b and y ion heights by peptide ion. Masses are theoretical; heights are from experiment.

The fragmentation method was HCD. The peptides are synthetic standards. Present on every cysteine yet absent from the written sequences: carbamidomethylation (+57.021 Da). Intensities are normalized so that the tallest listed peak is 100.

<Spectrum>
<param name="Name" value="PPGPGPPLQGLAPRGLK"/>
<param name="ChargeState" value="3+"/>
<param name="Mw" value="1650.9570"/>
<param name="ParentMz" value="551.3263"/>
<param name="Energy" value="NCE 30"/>
<MZ>147.113 159.113 195.113 252.134 285.690 321.208 377.750 406.208 406.261 470.290 503.261 570.372 623.885 641.409 700.922 713.398 729.433 753.433 754.493 777.959 811.515 841.457 898.478 939.573 1011.562 1149.710</MZ>
<rel>32 9 4 90 7 12 8 66 22 9 22 79 8 61 9 94 21 22 15 17 100 17 45 36 8 6</rel>
<ion>"y1" "y3²⁺" "b2" "b3" "y5²⁺" "y6²⁺" "y7²⁺" "b5" "y8²⁺" "y9²⁺" "b6" "y5" "y12²⁺" "y6" "y14²⁺" "b8" "y15²⁺" "b16²⁺" "y7" "y16²⁺" "y8" "b9" "b10" "y9" "b11" "y11"</ion>
</Spectrum>

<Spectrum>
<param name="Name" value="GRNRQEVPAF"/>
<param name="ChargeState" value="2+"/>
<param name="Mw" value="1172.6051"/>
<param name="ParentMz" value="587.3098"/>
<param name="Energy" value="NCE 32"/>
<MZ>166.086 214.130 237.123 306.670 328.173 334.176 371.191 420.725 433.245 469.252 484.274 504.770 558.799 612.332 741.375 840.443 846.447 960.490 1008.533</MZ>
<rel>10 6 9 7 3 87 100 47 10 17 8 32 2 3 8 9 3 11 1</rel>
<ion>"y1" "b2" "y2" "b5²⁺" "b3" "y3" "b6²⁺" "b7²⁺" "y4" "b8²⁺" "b4" "b9²⁺" "y9²⁺" "b5" "b6" "b7" "y7" "y8" "b9"</ion>
</Spectrum>

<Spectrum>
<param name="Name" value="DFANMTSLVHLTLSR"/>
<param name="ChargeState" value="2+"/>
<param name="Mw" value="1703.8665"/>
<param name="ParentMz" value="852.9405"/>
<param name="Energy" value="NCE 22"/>
<MZ>175.119 263.103 375.235 448.183 476.283 579.223 589.367 629.353 680.271 686.374 721.893 726.426 767.303 795.427 825.494 938.578 979.455 1025.610 1116.514 1126.658 1229.598 1257.698 1330.646 1371.741 1443.730</MZ>
<rel>13 24 15 32 46 39 31 34 18 51 85 98 13 71 64 26 23 59 25 100 34 40 12 14 13</rel>
<ion>"y1" "b2" "y3" "b4" "y4" "b5" "y5" "y11²⁺" "b6" "y12²⁺" "y13²⁺" "y6" "b7" "y14²⁺" "y7" "y8" "b9" "y9" "b10" "y10" "b11" "y11" "b12" "y12" "b13"</ion>
</Spectrum>

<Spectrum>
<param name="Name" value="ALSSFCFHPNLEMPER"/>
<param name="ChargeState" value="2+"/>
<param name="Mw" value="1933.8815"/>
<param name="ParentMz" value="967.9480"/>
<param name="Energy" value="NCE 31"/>
<MZ>175.119 185.128 401.214 532.255 561.772 661.297 715.321 774.381 788.855 832.371 875.887 950.419 985.477 1122.536 1269.604 1403.641 1429.635 1534.682</MZ>
<rel>9 4 14 12 4 4 9 3 3 11 14 38 100 23 12 3 4 3</rel>
<ion>"y1" "b2" "y3" "y4" "y9²⁺" "y5" "y11²⁺" "y6" "y12²⁺" "y13²⁺" "y14²⁺" "b8" "y8" "y9" "y10" "b12" "y11" "b13"</ion>
</Spectrum>

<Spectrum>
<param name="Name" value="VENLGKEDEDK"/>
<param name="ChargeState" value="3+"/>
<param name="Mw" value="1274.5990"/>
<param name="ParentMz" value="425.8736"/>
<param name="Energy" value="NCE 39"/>
<MZ>147.113 229.118 262.140 343.161 391.182 410.688 467.230 506.209 635.252 763.347 820.368 933.452</MZ>
<rel>86 32 82 14 26 18 23 33 75 18 100 26</rel>
<ion>"y1" "b2" "y2" "b3" "y3" "y7²⁺" "y8²⁺" "y4" "y5" "y6" "y7" "y8"</ion>
</Spectrum>

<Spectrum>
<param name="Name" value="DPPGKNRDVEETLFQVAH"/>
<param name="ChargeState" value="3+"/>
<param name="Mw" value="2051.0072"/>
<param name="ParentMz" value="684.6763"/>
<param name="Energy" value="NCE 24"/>
<MZ>156.077 213.087 227.114 383.204 454.241 554.773 669.818 726.360 779.386 843.434 863.923 871.945 913.458 920.471 948.976</MZ>
<rel>100 13 16 7 9 14 9 9 8 10 17 13 12 63 26</rel>
<ion>"y1" "b2" "y2" "b7²⁺" "y4" "b10²⁺" "b12²⁺" "b13²⁺" "y13²⁺" "y14²⁺" "b15²⁺" "y15²⁺" "b16²⁺" "y16²⁺" "b17²⁺"</ion>
</Spectrum>

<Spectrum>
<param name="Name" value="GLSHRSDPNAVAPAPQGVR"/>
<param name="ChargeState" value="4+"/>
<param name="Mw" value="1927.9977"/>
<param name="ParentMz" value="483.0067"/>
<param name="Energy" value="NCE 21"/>
<MZ>171.113 175.119 278.664 331.209 345.837 362.709 377.186 378.860 398.227 402.539 425.712 434.890 458.569 459.267 482.733 483.280 518.252 551.305 556.320 567.786 603.305 627.357 638.337 651.831 687.350 724.410 753.364 795.447 1035.497 1134.565 1205.602</MZ>
<rel>1 1 58 7 1 19 2 2 6 7 1 3 1 7 55 12 33 1 45 33 100 4 1 5 36 15 2 3 1 1 1</rel>
<ion>"b2" "y1" "y5²⁺" "y3" "b10³⁺" "y7²⁺" "b7²⁺" "b11³⁺" "y8²⁺" "b12³⁺" "b8²⁺" "b13³⁺" "b14³⁺" "y4" "b9²⁺" "y10²⁺" "b10²⁺" "b5" "y5" "b11²⁺" "b12²⁺" "y6" "b6" "b13²⁺" "b14²⁺" "y7" "b7" "y8" "b10" "b11" "b12"</ion>
</Spectrum>

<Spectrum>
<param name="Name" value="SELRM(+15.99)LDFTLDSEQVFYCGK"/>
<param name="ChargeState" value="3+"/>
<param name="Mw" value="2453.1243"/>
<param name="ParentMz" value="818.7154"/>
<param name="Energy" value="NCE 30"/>
<MZ>147.113 204.134 217.082 364.165 431.210 527.228 555.268 674.297 746.387 773.365 861.413 901.424 1008.482 1109.530 1117.498 1232.525 1337.641</MZ>
<rel>79 35 32 88 23 68 33 100 35 91 38 61 58 50 23 28 29</rel>
<ion>"y1" "y2" "b2" "y3" "b7²⁺" "y4" "b9²⁺" "y5" "b6" "y6" "b7" "y7" "b8" "b9" "y9" "y10" "b11"</ion>
</Spectrum>

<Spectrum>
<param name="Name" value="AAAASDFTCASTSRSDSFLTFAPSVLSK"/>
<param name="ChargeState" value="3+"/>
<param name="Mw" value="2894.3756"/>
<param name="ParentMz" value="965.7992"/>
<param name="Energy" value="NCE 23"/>
<MZ>143.081 147.113 214.119 234.145 285.156 347.229 372.188 446.297 487.215 531.813 630.382 634.283 699.309 701.419 735.331 800.339 827.944 843.855 848.488 871.460 917.389 921.983 949.535 965.499 973.931 1001.018 1024.455 1062.619 1081.033 1131.557 1209.688 1262.605 1296.720 1306.121 1341.639 1377.158</MZ>
<rel>45 6 100 12 55 14 25 4 22 3 78 25 4 54 12 8 9 9 54 17 10 12 79 30 17 24 7 22 26 36 8 16 6 27 12 4</rel>
<ion>"b2" "y1" "b3" "y2" "b4" "y3" "b5" "y4" "b6" "y10²⁺" "y6" "b7" "b14²⁺" "y7" "b8" "b16²⁺" "y15²⁺" "b17²⁺" "y8" "y16²⁺" "b18²⁺" "y17²⁺" "y9" "y18²⁺" "b19²⁺" "y19²⁺" "b20²⁺" "y10" "y20²⁺" "y21²⁺" "y11" "y23²⁺" "y12" "y24²⁺" "y25²⁺" "y26²⁺"</ion>
</Spectrum>

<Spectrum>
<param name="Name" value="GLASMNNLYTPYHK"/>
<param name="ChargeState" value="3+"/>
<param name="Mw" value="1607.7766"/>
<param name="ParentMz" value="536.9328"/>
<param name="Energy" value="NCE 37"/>
<MZ>147.113 171.113 242.150 284.172 447.235 544.288 645.336 808.399 921.483 1035.526 1149.569</MZ>
<rel>42 95 23 71 14 100 54 54 19 17 14</rel>
<ion>"y1" "b2" "b3" "y2" "y3" "y4" "y5" "y6" "y7" "y8" "y9"</ion>
</Spectrum>

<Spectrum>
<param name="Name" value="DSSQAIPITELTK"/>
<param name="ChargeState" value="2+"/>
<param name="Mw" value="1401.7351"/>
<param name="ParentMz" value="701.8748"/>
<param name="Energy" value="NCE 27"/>
<MZ>147.113 203.066 248.160 290.098 361.245 401.239 418.157 489.194 490.287 557.329 591.335 600.845 602.278 704.419 801.472 812.415 914.556 985.593 1113.651 1200.683</MZ>
<rel>1 2 2 1 2 1 4 20 2 1 4 1 14 1 100 1 21 22 2 1</rel>
<ion>"y1" "b2" "y2" "b3" "y3" "y7²⁺" "b4" "b5" "y4" "y10²⁺" "y5" "y11²⁺" "b6" "y6" "y7" "b8" "y8" "y9" "y10" "y11"</ion>
</Spectrum>

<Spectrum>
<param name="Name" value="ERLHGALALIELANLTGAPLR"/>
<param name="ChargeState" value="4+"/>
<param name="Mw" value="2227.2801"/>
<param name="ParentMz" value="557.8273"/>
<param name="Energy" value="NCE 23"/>
<MZ>175.119 193.132 297.161 307.685 332.680 364.227 385.256 389.222 401.900 421.248 424.741 439.594 456.293 456.767 463.273 481.283 501.288 513.309 513.314 536.294 537.825 538.982 572.665 602.346 614.362 658.888 664.353 685.397 694.406 727.446 751.428 777.437 807.970 841.489 848.474 912.526 961.558 1074.642</MZ>
<rel>3 2 1 11 4 5 17 8 5 3 18 12 11 1 24 28 8 100 100 2 23 24 14 85 100 53 1 4 46 12 76 1 12 14 4 3 3 1</rel>
<ion>"y1" "y3²⁺" "b5²⁺" "y6²⁺" "b6²⁺" "y7²⁺" "y3" "b7²⁺" "b11³⁺" "y8²⁺" "b8²⁺" "b12³⁺" "y4" "y9²⁺" "b13³⁺" "b9²⁺" "b14³⁺" "y10²⁺" "y5" "b4" "b10²⁺" "b15³⁺" "b16³⁺" "b11²⁺" "y6" "b12²⁺" "b6" "b20³⁺" "b13²⁺" "y7" "b14²⁺" "b7" "b15²⁺" "y8" "b8" "y9" "b9" "b10"</ion>
</Spectrum>

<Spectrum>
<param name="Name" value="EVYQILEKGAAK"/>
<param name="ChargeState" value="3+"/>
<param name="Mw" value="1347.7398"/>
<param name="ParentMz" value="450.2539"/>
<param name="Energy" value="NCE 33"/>
<MZ>147.113 218.150 229.118 237.655 289.187 302.177 346.208 358.719 415.261 474.303 479.290 560.822 603.346 716.430 829.514 957.573</MZ>
<rel>29 17 7 2 7 4 54 30 31 55 9 21 67 100 70 4</rel>
<ion>"y1" "y2" "b2" "y5²⁺" "y3" "y6²⁺" "y4" "y7²⁺" "y8²⁺" "y5" "y9²⁺" "y10²⁺" "y6" "y7" "y8" "y9"</ion>
</Spectrum>

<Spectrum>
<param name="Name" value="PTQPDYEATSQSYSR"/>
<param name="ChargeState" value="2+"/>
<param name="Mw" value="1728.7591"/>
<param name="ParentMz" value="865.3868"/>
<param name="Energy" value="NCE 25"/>
<MZ>175.119 199.108 262.151 327.166 512.246 539.246 640.305 702.307 702.309 727.337 766.337 816.860 828.385 831.352 899.422 902.389 1003.437 1028.464 1191.528 1306.555 1403.607</MZ>
<rel>2 5 3 46 7 9 3 17 17 11 30 4 12 5 17 4 3 12 11 4 100</rel>
<ion>"y1" "b2" "y2" "b3" "y4" "b5" "y5" "y12²⁺" "b6" "y6" "y13²⁺" "y14²⁺" "y7" "b7" "y8" "b8" "b9" "y9" "y10" "y11" "y12"</ion>
</Spectrum>